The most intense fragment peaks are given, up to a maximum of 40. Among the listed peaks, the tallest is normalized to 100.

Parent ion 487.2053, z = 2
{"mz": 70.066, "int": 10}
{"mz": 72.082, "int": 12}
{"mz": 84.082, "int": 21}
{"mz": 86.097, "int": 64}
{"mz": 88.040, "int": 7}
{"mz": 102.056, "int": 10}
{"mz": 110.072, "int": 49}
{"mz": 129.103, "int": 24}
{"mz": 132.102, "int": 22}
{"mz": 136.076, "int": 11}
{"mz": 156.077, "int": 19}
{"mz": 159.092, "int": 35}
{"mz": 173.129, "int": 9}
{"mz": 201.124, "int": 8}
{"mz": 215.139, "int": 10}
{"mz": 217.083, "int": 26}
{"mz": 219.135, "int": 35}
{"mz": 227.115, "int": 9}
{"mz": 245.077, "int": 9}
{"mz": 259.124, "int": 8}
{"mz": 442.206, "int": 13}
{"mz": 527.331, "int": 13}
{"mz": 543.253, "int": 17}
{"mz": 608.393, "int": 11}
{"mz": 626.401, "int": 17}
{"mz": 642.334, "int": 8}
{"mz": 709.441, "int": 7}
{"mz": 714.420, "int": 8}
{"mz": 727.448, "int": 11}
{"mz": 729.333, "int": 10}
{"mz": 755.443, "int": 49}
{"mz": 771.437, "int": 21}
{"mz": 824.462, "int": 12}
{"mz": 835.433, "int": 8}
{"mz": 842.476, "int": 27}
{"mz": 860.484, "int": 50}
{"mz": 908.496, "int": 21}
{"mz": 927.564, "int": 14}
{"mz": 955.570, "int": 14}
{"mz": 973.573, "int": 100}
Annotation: 88.040: a1; 102.056: imm. E; 110.072: imm. H; 156.077: y1; 159.092: imm. W; 217.083: a2; 227.115: y2; 245.077: b2; 442.206: y4; 543.253: y5; 729.333: y6
Potential peptides:
- DEWTSQAH	near certain, 99%
Mods: none | Formula: C41H56N12O16 | Precursor mass error: +2.4 ppm | Matched intensity: 25% | Backbone bonds with an ion: 5 of 7 | Protein match: Gem-associated protein 4 (GEMIN4, P57678) | Species: Homo sapiens

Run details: This sample is of Homo sapiens origin. Conditions of this sample: extract: MHC class I immunoprecipitated peptides. Digestion protocol: none (no protease). Data acquired on orbitrap.